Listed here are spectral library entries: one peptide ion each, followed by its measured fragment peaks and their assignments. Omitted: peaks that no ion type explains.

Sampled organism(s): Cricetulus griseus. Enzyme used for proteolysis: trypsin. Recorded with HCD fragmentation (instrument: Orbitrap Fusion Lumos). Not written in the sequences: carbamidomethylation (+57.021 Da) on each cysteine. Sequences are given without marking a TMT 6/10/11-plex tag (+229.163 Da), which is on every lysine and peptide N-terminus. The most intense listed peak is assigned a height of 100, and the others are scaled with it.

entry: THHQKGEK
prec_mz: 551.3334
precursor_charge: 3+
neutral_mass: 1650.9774
mass|RelativeIntensity|assignment
230.170|100|whole tag
331.218|27|b1
376.276|31|y1
460.301|26|y4²⁺
468.277|20|b2
524.332|37|y5²⁺
545.331|15|precursor-H2O³⁺
562.341|16|y3
592.862|41|y6²⁺
638.864|12|b7²⁺
661.390|23|y7²⁺
Confidence: 0.99

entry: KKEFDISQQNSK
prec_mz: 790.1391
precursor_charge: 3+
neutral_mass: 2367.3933
mass|RelativeIntensity|assignment
230.170|73|whole tag
376.276|21|y1
463.308|18|y2
537.369|14|b3²⁺
559.433|4|a1
577.351|18|y3
587.428|8|b1
610.902|4|b4²⁺
668.417|100|b5²⁺
688.383|5|y4-NH3
705.410|13|y4
724.960|4|b6²⁺
759.468|3|b7-H2O²⁺
768.474|10|b7²⁺
784.133|8|precursor-H2O³⁺
784.464|18|precursor-NH3³⁺
816.443|4|y5-NH3
832.503|10|b8²⁺
833.468|12|y5
891.492|4|y11²⁺
896.535|7|b9²⁺
903.473|4|y6-NH3
920.501|21|y6
953.556|10|b10²⁺
1033.585|28|y7
1148.612|6|y8
1335.827|13|b5
1664.012|3|b8
Confidence: 0.99

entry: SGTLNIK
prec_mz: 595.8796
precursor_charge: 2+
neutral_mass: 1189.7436
mass|RelativeIntensity|assignment
230.170|100|whole tag
289.207|7|a1
317.202|13|b1
374.224|6|b2
376.276|47|y1
447.276|7|a3
475.271|19|b3
489.360|13|y2
560.361|8|a4
586.376|3|y3-NH3
586.874|10|precursor-H2O²⁺
587.367|7|precursor-NH3²⁺
588.356|18|b4
603.403|18|y3
674.403|6|a5
702.398|43|b5
716.487|9|y4
787.487|9|a6
815.482|18|b6
817.535|4|y5
874.556|12|y6
Confidence: 0.99

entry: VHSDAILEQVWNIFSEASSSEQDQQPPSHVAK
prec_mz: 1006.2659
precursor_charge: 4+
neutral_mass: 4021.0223
mass|RelativeIntensity|assignment
120.081|3|immonium F
159.092|10|immonium W
200.139|6|int QV-CO
217.082|4|int SE
228.134|6|int QV
230.170|12|whole tag
240.098|8|int EQ-H2O
243.134|6|int LE
244.093|5|int QD
258.108|7|int EQ
286.155|3|int VW
288.119|4|int SEA
301.130|10|int WN
301.244|3|a1
329.239|6|b1
334.682|8|b4²⁺
345.141|3|int SEQ
370.201|37|b5²⁺
371.193|8|int LEQ
372.152|6|int QDQ
376.276|14|y1
400.198|3|int VWN
414.213|4|int QVW
419.203|5|int PPSH
426.742|33|b6²⁺
434.266|4|y6²⁺
447.312|33|y2
466.297|7|b2
482.792|31|y7²⁺
483.288|22|b7²⁺
518.272|5|int PPSHV
546.382|17|y3
547.806|26|b8²⁺
553.330|4|b3
589.310|5|int PPSHVA
611.835|38|b9²⁺
661.369|12|b10²⁺
668.357|20|b4
683.440|13|y4
739.393|34|b5
754.408|4|b11²⁺
754.911|6|b11²⁺+i
770.472|9|y5
811.431|6|b12²⁺
824.482|6|a6
852.478|47|b6
867.525|24|y6
867.973|4|b13²⁺
946.567|3|y7-H2O
964.578|100|y7
1075.612|8|y8-NH3
1094.604|26|b8
1203.667|4|y9-NH3
1222.663|20|b9
1321.732|12|b10
1335.723|3|y10
Confidence: 0.99

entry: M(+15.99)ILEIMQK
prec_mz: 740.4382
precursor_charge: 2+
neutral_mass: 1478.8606
mass|RelativeIntensity|assignment
230.170|54|whole tag
376.276|21|y1
377.206|5|b1
426.291|11|b2-CH4SO
462.294|2|a2
490.291|3|b2
504.335|10|y2
539.375|8|b3-CH4SO
635.375|14|y3
668.418|26|b4-CH4SO
708.438|100|precursor-CH4SO²⁺
732.418|3|b4
748.458|13|y4
781.501|13|b5-CH4SO
845.501|2|b5
859.489|2|y5-H2O
877.502|10|y5
912.543|8|b6-CH4SO
990.585|11|y6
1040.599|5|b7-CH4SO
1103.670|7|y7
Confidence: 0.99